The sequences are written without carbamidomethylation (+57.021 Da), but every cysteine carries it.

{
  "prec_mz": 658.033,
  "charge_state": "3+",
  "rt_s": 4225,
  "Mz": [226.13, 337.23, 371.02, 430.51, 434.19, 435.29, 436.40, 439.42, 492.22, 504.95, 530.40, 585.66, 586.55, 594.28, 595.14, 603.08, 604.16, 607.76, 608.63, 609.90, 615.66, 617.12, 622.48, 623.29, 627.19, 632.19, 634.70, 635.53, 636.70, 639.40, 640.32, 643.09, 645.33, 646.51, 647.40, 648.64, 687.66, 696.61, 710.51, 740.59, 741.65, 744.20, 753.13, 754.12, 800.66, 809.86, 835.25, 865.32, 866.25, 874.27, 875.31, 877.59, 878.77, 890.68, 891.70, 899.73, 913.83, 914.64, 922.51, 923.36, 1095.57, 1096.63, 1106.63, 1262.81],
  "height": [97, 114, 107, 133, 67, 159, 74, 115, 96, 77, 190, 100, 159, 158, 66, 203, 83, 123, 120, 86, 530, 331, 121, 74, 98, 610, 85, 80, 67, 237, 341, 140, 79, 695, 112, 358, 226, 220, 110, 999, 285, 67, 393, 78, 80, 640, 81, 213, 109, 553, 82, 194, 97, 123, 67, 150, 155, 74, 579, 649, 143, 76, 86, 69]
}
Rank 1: KPEIIEGVNDHPILIER (99%)
PTMs: none
Monoisotopic mass: 1971.0789 Da
Intensity explained: 55%
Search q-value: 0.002
Taxon: Saccharomyces cerevisiae
Order not shown by the fragments: G7-V8, N9-D10, P12-I13
Fragment matches: 226.13: b2; 337.23: b3-H2O; 371.02: y6²⁺; 434.19: b8²⁺; 439.42: y7²⁺; 530.40: y4; 615.66: y16³⁺; 617.12: b11²⁺; 632.19: y11²⁺; 696.61: y12²⁺; 710.51: b6; 740.59: y6; 741.65: y6+i; 744.20: y13-H2O²⁺; 753.13: y13²⁺; 800.66: y14-H2O²⁺; 809.86: y14²⁺; 835.25: b15²⁺; 874.27: y15²⁺; 877.59: y7; 878.77: y7+i; 890.68: b16-H2O²⁺; 899.73: b16²⁺; 922.51: y16²⁺; 1095.57: b10; 1096.63: b10+i; 1106.63: y9; 1262.81: y11

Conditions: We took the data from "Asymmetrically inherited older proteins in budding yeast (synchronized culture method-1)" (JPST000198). Source species: Saccharomyces cerevisiae. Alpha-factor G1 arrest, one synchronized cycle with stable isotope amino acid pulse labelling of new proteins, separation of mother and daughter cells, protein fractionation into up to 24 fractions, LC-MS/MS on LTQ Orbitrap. Experimental condition: material: mother cells; treatment: alpha-factor synchronization; time: one cell cycle after G1 release; fraction: fraction 6. The protease here was trypsin. Spectrometer: LTQ Orbitrap. MS2 resolution: low (0.5 m/z tolerance).